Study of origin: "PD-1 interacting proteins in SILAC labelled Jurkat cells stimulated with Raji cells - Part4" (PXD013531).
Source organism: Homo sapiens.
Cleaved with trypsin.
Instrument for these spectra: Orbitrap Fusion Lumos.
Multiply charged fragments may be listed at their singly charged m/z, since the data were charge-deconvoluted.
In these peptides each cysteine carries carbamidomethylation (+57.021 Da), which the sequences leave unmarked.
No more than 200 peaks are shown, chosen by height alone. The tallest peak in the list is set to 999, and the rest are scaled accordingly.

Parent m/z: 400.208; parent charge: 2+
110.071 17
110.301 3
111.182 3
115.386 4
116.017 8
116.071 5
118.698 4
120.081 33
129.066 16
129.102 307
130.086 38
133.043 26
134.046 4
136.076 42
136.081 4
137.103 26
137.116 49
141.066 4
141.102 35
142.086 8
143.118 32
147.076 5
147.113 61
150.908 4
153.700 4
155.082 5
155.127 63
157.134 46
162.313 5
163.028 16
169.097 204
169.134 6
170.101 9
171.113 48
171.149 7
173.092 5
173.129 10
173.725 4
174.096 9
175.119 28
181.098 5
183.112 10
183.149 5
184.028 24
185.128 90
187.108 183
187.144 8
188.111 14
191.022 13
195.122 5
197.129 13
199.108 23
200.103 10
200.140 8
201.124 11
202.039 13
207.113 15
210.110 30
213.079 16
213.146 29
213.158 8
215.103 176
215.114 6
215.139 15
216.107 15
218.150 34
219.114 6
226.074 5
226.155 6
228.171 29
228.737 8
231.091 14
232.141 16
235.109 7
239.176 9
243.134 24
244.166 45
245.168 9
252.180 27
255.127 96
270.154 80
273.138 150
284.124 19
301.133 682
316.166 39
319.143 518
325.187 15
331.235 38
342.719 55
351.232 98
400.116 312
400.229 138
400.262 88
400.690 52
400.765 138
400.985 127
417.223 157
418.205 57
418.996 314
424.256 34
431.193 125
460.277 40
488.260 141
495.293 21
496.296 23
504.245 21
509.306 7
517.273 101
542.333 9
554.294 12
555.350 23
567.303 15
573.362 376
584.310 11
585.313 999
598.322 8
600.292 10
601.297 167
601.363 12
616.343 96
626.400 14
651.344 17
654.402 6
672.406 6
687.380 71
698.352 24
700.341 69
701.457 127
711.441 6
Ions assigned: 120.081: Imm-F | 137.116: y1-H2O | 155.127: y1 | 187.108: a2 | 188.111: a2 13C | 215.103: b2 | 216.107: b2 13C | 270.154: y2 | 284.124: int DPA | 316.166: int PAF | 417.223: y3 | 431.193: int DPAF | 488.260: y4 | 567.303: y5-H2O | 585.313: y5 | 700.341: y6
Top hit: VDPAFDK[+8.0142]
P(correct): 99%
Modified residues: a heavy SILAC label on K7
Formula: C30[13C]6H54N6[15N]2O12
Monoisotopic mass: 798.4003 Da
Cleavages seen: 6 of 6
Measured neutral mass: 798.401 Da
Order taken from the database: none